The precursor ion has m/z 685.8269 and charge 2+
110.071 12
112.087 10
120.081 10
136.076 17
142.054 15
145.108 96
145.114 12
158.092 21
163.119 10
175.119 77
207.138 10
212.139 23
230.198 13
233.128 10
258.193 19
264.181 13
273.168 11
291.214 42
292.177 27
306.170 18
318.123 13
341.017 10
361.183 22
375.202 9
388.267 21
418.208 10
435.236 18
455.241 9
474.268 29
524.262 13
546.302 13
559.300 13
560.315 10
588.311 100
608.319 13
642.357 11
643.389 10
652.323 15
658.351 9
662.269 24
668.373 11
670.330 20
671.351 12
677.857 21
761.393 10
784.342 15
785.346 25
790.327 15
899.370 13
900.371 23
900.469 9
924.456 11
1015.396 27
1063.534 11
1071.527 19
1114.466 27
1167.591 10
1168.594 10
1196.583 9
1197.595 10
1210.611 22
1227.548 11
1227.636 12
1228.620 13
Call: (+144.10)-IVN(+0.98)DNATYC(+57.02)R (70%)
Peak identities:
m/z 112.09: imm(R-17)
m/z 136.08: imm(Y)
m/z 145.11: cleaved tag
m/z 158.09: y1-17
m/z 175.12: y1
m/z 230.20: a1
m/z 258.19: b1
m/z 318.12: y2-17
m/z 784.34: y6
m/z 899.37: y7

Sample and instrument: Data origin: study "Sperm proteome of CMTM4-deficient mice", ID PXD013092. Taxonomy: Mus musculus. Recorded for this sample: material: sperm; itraq mix: Cmtm4 knockout and wild type. Peptides were generated by digestion with trypsin. Data acquired on Q Exactive.